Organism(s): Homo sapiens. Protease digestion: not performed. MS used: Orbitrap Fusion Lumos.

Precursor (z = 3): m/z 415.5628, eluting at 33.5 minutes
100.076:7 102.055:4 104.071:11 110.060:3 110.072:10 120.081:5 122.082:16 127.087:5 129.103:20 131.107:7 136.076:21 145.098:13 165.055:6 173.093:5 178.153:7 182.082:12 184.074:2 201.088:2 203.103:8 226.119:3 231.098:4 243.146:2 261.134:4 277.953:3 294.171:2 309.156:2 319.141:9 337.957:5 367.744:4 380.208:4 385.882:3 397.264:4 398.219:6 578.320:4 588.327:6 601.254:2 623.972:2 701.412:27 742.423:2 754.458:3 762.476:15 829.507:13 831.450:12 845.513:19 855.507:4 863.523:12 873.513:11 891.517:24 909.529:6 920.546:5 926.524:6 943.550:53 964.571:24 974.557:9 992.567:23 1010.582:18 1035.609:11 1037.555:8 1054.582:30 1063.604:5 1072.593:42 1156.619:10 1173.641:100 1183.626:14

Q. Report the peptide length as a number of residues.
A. Number of residues: 10.

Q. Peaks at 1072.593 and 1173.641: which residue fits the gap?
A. They sit 101.048 apart, and that matches threonine (T) (residue mass 101.048).

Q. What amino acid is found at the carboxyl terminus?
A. It is tyrosine (Y).

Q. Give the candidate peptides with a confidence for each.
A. ATENKLRLHY
Assignment confidence: very high
Other possibilities: none close

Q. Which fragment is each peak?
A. 102.055: Imm-E, 110.072: Imm-H, 136.076: Imm-Y, 145.098: a2, 173.093: b2, 182.082: y1, 203.103: internal-TE-CO, 231.098: internal-TE, 243.146: internal-NK, 319.141: y2, 578.320: y9-H2O^2, 588.327: y4, 701.412: y5, 829.507: y6, 943.550: y7, 1035.609: a9, 1054.582: y8-H2O, 1063.604: b9, 1072.593: y8, 1156.619: y9-NH3, 1173.641: y9

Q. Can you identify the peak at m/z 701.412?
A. m/z 701.412 is labelled y5, which refers to the last 5 residues (LRLHY), charge 1+.

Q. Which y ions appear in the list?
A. y1, y2, y4, y5, y6, y7, y8 and y9.

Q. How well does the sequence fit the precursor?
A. Calculated m/z: 415.5630; error: -0.6 ppm.

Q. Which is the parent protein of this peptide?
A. Nuclear pore complex protein Nup93 (NUP93, Q8N1F7), residues 366 to 375.